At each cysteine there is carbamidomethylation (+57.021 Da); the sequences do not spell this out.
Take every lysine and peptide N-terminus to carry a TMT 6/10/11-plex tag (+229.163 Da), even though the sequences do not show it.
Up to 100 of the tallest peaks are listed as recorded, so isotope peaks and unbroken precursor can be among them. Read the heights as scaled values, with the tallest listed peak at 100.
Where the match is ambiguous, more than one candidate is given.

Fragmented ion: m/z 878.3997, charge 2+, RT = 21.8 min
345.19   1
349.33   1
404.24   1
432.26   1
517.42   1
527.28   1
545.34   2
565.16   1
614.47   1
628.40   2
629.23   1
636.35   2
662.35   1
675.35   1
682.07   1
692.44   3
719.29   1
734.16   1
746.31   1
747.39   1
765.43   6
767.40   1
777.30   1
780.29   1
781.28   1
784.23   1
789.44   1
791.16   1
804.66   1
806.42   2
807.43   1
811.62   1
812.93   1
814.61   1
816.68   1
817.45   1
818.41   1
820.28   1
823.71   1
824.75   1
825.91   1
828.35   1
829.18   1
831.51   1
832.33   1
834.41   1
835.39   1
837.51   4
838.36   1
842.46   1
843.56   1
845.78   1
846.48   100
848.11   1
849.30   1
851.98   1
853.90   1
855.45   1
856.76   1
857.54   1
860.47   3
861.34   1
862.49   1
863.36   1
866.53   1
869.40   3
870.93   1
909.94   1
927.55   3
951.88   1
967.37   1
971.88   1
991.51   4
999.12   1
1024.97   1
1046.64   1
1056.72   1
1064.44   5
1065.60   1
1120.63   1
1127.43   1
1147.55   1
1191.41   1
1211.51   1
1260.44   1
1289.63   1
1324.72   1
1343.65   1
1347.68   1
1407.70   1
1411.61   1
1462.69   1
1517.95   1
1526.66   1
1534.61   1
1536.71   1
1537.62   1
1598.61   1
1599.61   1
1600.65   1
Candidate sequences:
1) DSLM[+15.9949]PSDEASESSR	90%
Chemical formula: C66[13C]4H115N18[15N]O31S; Mass error: +1.0 ppm; Matched intensity: 12%; Bond coverage: 2 of 13; Species: Homo sapiens; Measured neutral mass: 1754.785 Da; Order not shown by the fragments: D1-M4, P5-D7, E8-R14
Fragment assignments:
- b4, 692.44
- y7, 765.43
- precursor-H2O++, 869.40
- b7, 991.51
- y10, 1064.44
- y10 isotope, 1065.60

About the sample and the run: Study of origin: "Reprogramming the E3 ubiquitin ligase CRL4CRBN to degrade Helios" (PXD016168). Organism(s): Homo sapiens. Conditions of this sample: run type: fraction series; strain: Jurkat; material: cells; health: T-cell acute lymphoblastic leukemia cell line; time: 4 hours; tmt channels: vehicle (DMSO) x3, ALV1 1 µM, ALV2 1 µM; fraction: 23. Peptides were generated by digestion with trypsin. Mass spectrometer: Orbitrap Fusion Lumos. Fragmentation method: CID. Fragment masses are of low resolution, good to about 0.5 m/z.